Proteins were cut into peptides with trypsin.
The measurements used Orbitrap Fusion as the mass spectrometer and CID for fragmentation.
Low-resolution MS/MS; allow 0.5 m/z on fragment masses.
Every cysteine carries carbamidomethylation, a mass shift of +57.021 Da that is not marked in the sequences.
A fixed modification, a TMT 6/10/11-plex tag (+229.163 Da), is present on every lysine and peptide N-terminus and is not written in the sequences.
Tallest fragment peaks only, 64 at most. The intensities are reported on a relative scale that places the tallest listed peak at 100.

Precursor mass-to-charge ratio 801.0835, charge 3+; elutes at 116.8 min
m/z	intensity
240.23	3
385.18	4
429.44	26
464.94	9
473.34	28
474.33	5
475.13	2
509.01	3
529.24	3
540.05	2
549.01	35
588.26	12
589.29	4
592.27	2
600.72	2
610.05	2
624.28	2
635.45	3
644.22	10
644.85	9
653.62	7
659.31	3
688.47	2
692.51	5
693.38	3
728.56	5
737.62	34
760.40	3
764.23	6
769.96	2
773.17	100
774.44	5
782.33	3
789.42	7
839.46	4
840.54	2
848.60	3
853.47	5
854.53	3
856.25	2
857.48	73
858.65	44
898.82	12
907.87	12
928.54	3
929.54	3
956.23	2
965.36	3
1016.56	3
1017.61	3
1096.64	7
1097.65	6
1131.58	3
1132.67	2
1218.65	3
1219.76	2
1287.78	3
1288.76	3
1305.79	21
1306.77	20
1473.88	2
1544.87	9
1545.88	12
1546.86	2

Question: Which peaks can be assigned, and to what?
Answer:
b12²⁺: 773.17
y6: 857.48
y6+i: 858.65
y9²⁺: 549.01
b11²⁺: 737.62
y2: 473.34
y6²⁺: 429.44
b9: 1305.79
b9+i: 1306.77
y3: 588.26
b15²⁺: 907.87
b9-H2O²⁺: 644.22
b12: 1544.87
y7²⁺: 464.94
y9: 1096.64
y9+i: 1097.65
b5: 853.47
b11-H2O²⁺: 728.56
y2+i: 474.33
y3+i: 589.29
y6-H2O: 839.46
y7: 928.54
b5+i: 854.53
b6: 1016.56
b3-H2O: 635.45
y4: 659.31
b8: 1218.65
b7: 1131.58
y5: 760.40
b4: 782.33
y10²⁺: 592.27
b7+i: 1132.67
b8+i: 1219.76
y6-H2O+i: 840.54
b11: 1473.88

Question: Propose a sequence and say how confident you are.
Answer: LYFEAYDSSPAAPTADPK
P(correct): 99%